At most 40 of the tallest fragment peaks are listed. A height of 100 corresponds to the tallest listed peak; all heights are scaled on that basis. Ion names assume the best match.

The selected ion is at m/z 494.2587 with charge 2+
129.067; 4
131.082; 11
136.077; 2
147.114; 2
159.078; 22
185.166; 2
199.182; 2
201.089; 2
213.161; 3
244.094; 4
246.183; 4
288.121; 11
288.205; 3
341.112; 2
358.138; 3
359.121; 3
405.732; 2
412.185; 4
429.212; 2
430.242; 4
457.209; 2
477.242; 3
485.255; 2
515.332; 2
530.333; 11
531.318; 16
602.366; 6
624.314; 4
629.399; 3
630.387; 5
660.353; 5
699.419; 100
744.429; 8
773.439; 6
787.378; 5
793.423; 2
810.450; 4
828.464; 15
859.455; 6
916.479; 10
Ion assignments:
m/z 147.114: y1 +K
m/z 246.183: y2 +V
m/z 531.318: y5 +GLN(+0.98)
m/z 630.387: y6 +V
m/z 744.429: y7 +N
m/z 859.455: y8 +D
m/z 916.479: y9 +G
m/z 129.067: b2 +AG
m/z 244.094: b3 +D
m/z 358.138: b4 +N
m/z 457.209: b5 +V
m/z 341.112: b4-NH3
m/z 429.212: a5
m/z 485.255: p-H2O 2+
Candidate sequences:
* AGDNVGLN(+0.98)VK (95%)
PTMs: deamidation on N8; Elemental formula: C41H70N12O16; Theoretical neutral mass: 986.5033 Da; Mass error: -0.4 ppm; Intensity explained: 23%; Protein: Elongation factor 1 alpha-like protein (C1K9U9); Measured neutral mass: 986.503 Da

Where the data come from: The biological material was derived from Diplonema papillatum. Proteins were cut into peptides with trypsin. The instrument used was LTQ Orbitrap Elite. Fragments with a clear isotope pattern were recalculated as singly charged ions.